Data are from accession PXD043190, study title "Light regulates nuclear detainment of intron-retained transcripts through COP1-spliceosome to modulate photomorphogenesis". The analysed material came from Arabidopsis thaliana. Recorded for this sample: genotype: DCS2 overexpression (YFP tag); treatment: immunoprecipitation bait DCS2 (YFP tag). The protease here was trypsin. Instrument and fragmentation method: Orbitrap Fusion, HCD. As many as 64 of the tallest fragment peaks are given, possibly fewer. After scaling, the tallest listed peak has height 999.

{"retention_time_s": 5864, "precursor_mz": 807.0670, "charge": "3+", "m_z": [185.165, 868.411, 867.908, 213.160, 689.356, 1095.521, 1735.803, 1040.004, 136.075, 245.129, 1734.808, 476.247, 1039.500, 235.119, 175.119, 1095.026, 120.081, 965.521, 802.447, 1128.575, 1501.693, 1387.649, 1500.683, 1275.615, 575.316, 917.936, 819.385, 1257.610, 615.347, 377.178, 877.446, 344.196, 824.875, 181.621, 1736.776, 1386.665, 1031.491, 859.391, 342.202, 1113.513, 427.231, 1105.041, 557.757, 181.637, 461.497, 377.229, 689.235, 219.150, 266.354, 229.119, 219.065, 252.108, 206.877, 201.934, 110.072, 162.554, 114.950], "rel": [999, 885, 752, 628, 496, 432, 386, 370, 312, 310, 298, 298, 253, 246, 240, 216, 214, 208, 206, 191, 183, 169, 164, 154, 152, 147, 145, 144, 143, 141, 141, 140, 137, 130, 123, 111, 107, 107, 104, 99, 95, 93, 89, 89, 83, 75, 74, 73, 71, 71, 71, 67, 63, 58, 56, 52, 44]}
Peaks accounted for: {"110.072": "imm. H", "120.081": "imm. F", "136.075": "imm. Y", "175.119": "y1", "185.165": "a2", "213.160": "b2", "229.119": "internal VE", "235.119": "internal PH", "245.129": "internal PF", "252.108": "internal HN", "342.202": "b3", "344.196": "internal PFV", "377.178": "y3", "476.247": "y4", "575.316": "y5", "689.356": "y6", "802.447": "y7", "819.385": "y13(2+)", "859.391": "y14-NH3(2+)", "867.908": "y14(2+)", "868.411": "y14(2+) isotope", "1039.500": "y17(2+)", "1040.004": "y17(2+) isotope", "1095.026": "y18-H2O(2+)", "1095.521": "y18-NH3(2+)", "1128.575": "y9", "1257.610": "y10", "1386.665": "y11", "1500.683": "y12", "1501.693": "y12 isotope", "1734.808": "y14", "1735.803": "y14 isotope"}
Best candidate: IVEPFVPHNEEYYLNVVSDR [99%]
Molecular formula: C111H163N27O34 | Mass error: -2.6 ppm | Protein: ATP-citrate synthase alpha chain protein 1 (ACLA-1, Q9SGY2) | Protein's organism: Arabidopsis thaliana | Order taken from the database: I1-V2, P4-V6, S18-D19